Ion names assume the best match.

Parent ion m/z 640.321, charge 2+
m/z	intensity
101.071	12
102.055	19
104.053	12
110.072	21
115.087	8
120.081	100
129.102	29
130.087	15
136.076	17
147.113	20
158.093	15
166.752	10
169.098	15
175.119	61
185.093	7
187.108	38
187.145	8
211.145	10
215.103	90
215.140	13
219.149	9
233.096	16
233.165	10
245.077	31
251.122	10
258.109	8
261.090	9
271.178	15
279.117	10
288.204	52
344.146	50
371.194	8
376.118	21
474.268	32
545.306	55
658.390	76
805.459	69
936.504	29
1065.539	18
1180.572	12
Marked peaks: 102.055 = imm E | 104.053 = imm M | 120.081 = imm F | 158.093 = y1-NH3+ | 175.119 = y1+ | 187.108 = a2+ | 215.103 = b2+ | 233.096 = int EM-CO | 245.077 = int DE | 251.122 = int MF-CO | 258.109 = int AGE | 261.090 = int EM | 271.178 = y2-NH3+ | 279.117 = int MF | 288.204 = y2+ | 344.146 = b3+ | 371.194 = int LAGE | 376.118 = int DEM | 474.268 = y4+ | 545.306 = y5+ | 658.390 = y6+ | 805.459 = y7+ | 936.504 = y8+ | 1065.539 = y9+ | 1180.572 = y10+
First choice: VDEMFLAGEIR
Estimated probability: 99%
Other candidates: nothing close
Modifications: none | Elemental formula: C56H90N14O18S | Calculated monoisotopic mass: 1278.6278 Da | Protein match: AP-2 complex subunit sigma (AP2S1, P53680) | Position in protein: 114-124 | Order taken from the database: G8-E9

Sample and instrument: The sample under study is from Homo sapiens. Note that fragmentation was by HCD.